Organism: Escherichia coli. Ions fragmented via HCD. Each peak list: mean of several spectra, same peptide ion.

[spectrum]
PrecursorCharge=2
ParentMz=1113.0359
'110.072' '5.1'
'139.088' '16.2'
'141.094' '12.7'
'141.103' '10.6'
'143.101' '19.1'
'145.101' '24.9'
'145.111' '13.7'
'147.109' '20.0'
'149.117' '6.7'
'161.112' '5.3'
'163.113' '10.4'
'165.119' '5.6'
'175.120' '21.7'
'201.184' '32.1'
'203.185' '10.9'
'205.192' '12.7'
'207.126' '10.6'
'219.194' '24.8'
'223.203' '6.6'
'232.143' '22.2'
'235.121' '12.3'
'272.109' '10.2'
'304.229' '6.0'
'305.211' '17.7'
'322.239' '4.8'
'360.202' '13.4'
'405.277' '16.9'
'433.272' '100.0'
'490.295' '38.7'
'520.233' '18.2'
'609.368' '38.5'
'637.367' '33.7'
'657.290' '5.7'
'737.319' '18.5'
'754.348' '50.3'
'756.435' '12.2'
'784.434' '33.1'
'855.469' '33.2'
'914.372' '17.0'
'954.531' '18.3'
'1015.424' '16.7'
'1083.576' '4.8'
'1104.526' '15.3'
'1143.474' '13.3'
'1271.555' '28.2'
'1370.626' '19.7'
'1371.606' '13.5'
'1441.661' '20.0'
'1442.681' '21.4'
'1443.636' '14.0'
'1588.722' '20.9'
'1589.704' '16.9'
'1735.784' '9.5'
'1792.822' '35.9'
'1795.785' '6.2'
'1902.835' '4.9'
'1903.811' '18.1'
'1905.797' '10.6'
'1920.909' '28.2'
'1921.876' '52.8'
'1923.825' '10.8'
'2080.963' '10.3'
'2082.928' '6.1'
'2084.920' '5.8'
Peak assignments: 433.272 -> b1, 754.348 -> y6, 490.295 -> b2, 609.368 -> a3, 1792.822 -> y15, 637.367 -> b3, 855.469 -> b5, 784.434 -> b4, 1271.555 -> y10, 232.143 -> y2, 175.120 -> y1, 1442.681 -> y12 M+1, 1588.722 -> y13, 1441.661 -> y12, 1370.626 -> y11, 737.319 -> y6-NH3, 954.531 -> b6, 520.233 -> y4, 305.211 -> intact tag, 914.372 -> y7, 405.277 -> a1, 1589.704 -> y13 M+1, 1015.424 -> y8, 1104.526 -> precursor-NH3++, 360.202 -> y3, 1143.474 -> y9, 235.121 -> PH internal, 756.435 -> a4, 207.126 -> PH-CO internal, 1735.784 -> y14, 657.290 -> y5, 110.072 -> imm H
Proposed peptide: [+304.2054]-QGFFAVQQTC[+57.0215]PHC[+57.0215]QGR [99%]
Modified residues: an iTRAQ 8-plex tag on the N-terminus, carbamidomethylation on C10 and carbamidomethylation on C13 | Calculated monoisotopic mass: 2224.0573 Da | Matched intensity: 63% | Protein's organism: Escherichia coli